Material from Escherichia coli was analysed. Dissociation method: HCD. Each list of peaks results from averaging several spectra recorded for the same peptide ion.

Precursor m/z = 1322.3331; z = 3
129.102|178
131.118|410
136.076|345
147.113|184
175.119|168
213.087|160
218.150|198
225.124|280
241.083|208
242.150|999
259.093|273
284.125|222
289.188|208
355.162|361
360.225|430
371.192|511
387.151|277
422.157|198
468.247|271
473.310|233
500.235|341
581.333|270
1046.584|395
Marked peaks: 147.113 is y(1); 218.150 is y(2); 289.188 is y(3); 360.225 is y(4); 473.310 is y(5); 1046.584 is y(11); 242.150 is b(2); 371.192 is b(3); 500.235 is b(4); 129.102 is y(1)-H2O; 225.124 is b(2)-NH3; 213.087 is int. PD; 241.083 is int. EE-H2O; 259.093 is int. EE; 284.125 is int. PDA; 355.162 is int. PDAA; 387.151 is int. QEE; 422.157 is int. EEY; 468.247 is int. PDAAI; 581.333 is int. PDAAIL; 136.076 is imm. Y
Putative peptide: LQEEYPDAAILVHPESPQAIVDM(+15.99)ADAVGSTSQLIAAAK [low, 60%]